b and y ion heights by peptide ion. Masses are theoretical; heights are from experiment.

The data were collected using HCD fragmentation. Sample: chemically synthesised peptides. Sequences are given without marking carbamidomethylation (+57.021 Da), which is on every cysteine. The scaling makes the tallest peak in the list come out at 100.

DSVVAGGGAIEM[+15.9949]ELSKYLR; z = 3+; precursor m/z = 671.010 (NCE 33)
175.119[63] [y1]
203.066[22] [b2]
288.203[10] [y2]
302.135[42] [b3]
401.203[18] [b4]
451.266[18] [y3]
528.281[12] [y8^2+]
579.361[16] [y4]
592.803[14] [y9^2+]
649.345[21] [y10^2+]
666.393[19] [y5]
684.863[11] [y11^2+]
713.374[11] [y12^2+]
741.885[17] [y13^2+]
770.395[79] [y14^2+]
779.477[17] [y6]
805.914[100] [y15^2+]
855.448[39] [y16^2+]
908.520[17] [y7]
1055.555[12] [y8]
1184.598[23] [y9]
1297.682[9] [y10]

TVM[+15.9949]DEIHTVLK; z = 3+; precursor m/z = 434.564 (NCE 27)
147.113[15] [y1]
201.123[22] [b2]
260.197[11] [y2]
299.190[3] [y5^2+]
348.159[1] [b3]
355.732[5] [y6^2+]
359.265[3] [y3]
420.253[3] [y7^2+]
421.689[3] [b7^2+]
460.313[12] [y4]
463.186[1] [b4]
477.766[12] [y8^2+]
551.284[100] [y9^2+]
597.372[17] [y5]
600.818[14] [y10^2+]
710.456[9] [y6]
839.499[7] [y7]
842.371[6] [b7]
954.525[8] [y8]

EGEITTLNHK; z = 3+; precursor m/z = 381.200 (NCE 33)
147.113[69] [y1]
187.071[27] [b2]
256.153[9] [y4^2+]
284.172[82] [y2]
306.677[27] [y5^2+]
316.114[11] [b3]
357.201[30] [y6^2+]
398.215[77] [y3]
413.743[5] [y7^2+]
511.299[100] [y4]
612.346[93] [y5]
713.394[72] [y6]
826.478[5] [y7]

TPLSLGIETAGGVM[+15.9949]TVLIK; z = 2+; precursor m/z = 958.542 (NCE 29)
147.113[19] [y1]
199.108[25] [b2]
260.197[25] [y2]
312.192[39] [b3]
373.281[42] [y3]
399.224[64] [b4]
472.349[8] [y4]
512.308[33] [b5]
569.329[50] [b6]
573.397[11] [y5]
682.413[50] [b7]
720.432[17] [y6]
759.434[6] [y15^2+]
802.950[6] [y16^2+]
811.456[42] [b8]
819.501[6] [y7]
859.492[3] [y17^2+]
876.522[28] [y8]
908.018[22] [y18^2+]
912.504[17] [b9]
933.544[75] [y9]
983.541[17] [b10]
1004.581[44] [y10]
1040.562[11] [b11]
1097.584[8] [b12]
1105.629[64] [y11]
1196.652[14] [b13]
1234.671[94] [y12]
1343.688[3] [b14]
1347.755[31] [y13]
1404.777[100] [y14]
1444.735[3] [b15]
1517.861[19] [y15]
1543.804[6] [b16]
1604.893[22] [y16]
1717.977[6] [y17]

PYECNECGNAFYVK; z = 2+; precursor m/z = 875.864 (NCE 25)
147.113[45] [y1]
246.181[56] [y2]
261.123[80] [b2]
390.166[70] [b3]
409.245[78] [y3]
550.197[34] [b4]
556.313[39] [y4]
627.350[23] [y5]
664.240[17] [b5]
681.284[14] [y11^2+]
741.393[10] [y6]
745.806[19] [y12^2+]
793.282[33] [b6]
798.414[59] [y7]
827.337[29] [y13^2+]
953.313[18] [b7]
958.445[95] [y8]
1010.334[2] [b8]
1087.488[47] [y9]
1124.377[11] [b9]
1195.414[41] [b10]
1201.531[54] [y10]
1342.483[36] [b11]
1361.561[86] [y11]
1490.604[100] [y12]
1505.546[23] [b12]
1604.615[14] [b13]
1653.667[21] [y13]

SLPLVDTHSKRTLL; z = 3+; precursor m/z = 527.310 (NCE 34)
132.102[3] [y1]
201.123[25] [b2]
245.186[1] [y2]
298.176[1] [b3]
359.235[3] [y6^2+]
427.764[12] [y7^2+]
478.288[52] [y8^2+]
502.335[7] [y4]
535.801[24] [y9^2+]
585.336[100] [y10^2+]
625.356[7] [b6]
630.430[8] [y5]
641.878[76] [y11^2+]
690.404[89] [y12^2+]
717.462[28] [y6]
854.521[12] [y7]
955.568[11] [y8]
1070.595[14] [y9]
1169.664[9] [y10]
1282.748[2] [y11]

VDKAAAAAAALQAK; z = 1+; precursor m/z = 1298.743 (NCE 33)
218.150[9] [y2]
346.208[20] [y3]
414.235[30] [b4]
459.293[33] [y4]
485.272[37] [b5]
530.330[41] [y5]
556.309[78] [b6]
601.367[46] [y6]
627.346[70] [b7]
672.404[40] [y7]
698.383[82] [b8]
743.441[36] [y8]
769.420[91] [b9]
814.478[24] [y9]
840.457[100] [b10]
885.515[18] [y10]
953.541[59] [b11]
956.552[13] [y11]
1081.600[31] [b12]
1084.647[27] [y12]
1152.637[26] [b13]

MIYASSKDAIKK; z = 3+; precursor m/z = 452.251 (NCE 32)
147.113[60] [y1]
245.132[29] [b2]
275.208[35] [y2]
351.729[4] [y6^2+]
388.292[7] [y3]
395.245[8] [y7^2+]
438.761[42] [y8^2+]
459.329[20] [y4]
474.280[47] [y9^2+]
555.811[100] [y10^2+]
574.356[30] [y5]
612.353[18] [y11^2+]
702.451[16] [y6]
789.483[26] [y7]
876.515[78] [y8]
947.552[63] [y9]
1110.615[9] [y10]

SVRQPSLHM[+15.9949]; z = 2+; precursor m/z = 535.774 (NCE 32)
166.053[28] [y1]
187.108[3] [b2]
303.112[30] [y2]
328.180[3] [b6^2+]
343.209[9] [b3]
416.196[3] [y3]
442.724[1] [y7^2+]
453.251[44] [b8^2+]
471.267[9] [b4]
503.228[3] [y4]
568.320[2] [b5]
600.281[6] [y5]
655.352[15] [b6]
768.436[100] [b7]
884.441[2] [y7]
905.495[16] [b8]

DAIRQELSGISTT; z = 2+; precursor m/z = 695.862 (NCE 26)
120.066[7] [y1]
187.071[2] [b2]
221.113[34] [y2]
300.155[6] [b3]
308.145[25] [y3]
413.725[3] [b7^2+]
421.229[1] [y4]
456.257[5] [b4]
457.241[4] [b8^2+]
478.251[4] [y5]
485.751[14] [b9^2+]
542.293[16] [b10^2+]
565.283[8] [y6]
584.315[3] [b5]
585.809[16] [b11^2+]
713.358[16] [b6]
826.442[39] [b7]
913.474[25] [b8]
970.495[62] [b9]
1083.579[100] [b10]
1091.569[3] [y10]
1170.611[32] [b11]
1271.659[2] [b12]

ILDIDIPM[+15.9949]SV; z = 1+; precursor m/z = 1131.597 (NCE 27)
227.175[2] [b2]
342.202[9] [b3]
352.154[3] [y3]
449.206[100] [y4]
455.286[4] [b4]
562.291[5] [y5]
570.313[24] [b5]
683.397[6] [b6]

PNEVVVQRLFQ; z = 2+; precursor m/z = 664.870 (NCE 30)
147.076[32] [y1]
212.103[53] [b2]
294.145[13] [y2]
341.146[81] [b3]
440.214[50] [b4]
461.759[11] [b8^2+]
518.301[11] [b9^2+]
539.282[15] [b5]
563.330[14] [y4]
591.835[4] [b10^2+]
638.351[4] [b6]
691.389[33] [y5]
766.409[2] [b7]
790.457[68] [y6]
889.525[100] [y7]
922.510[5] [b8]
988.594[36] [y8]
1035.595[8] [b9]
1117.636[34] [y9]
1182.663[10] [b10]
1231.679[22] [y10]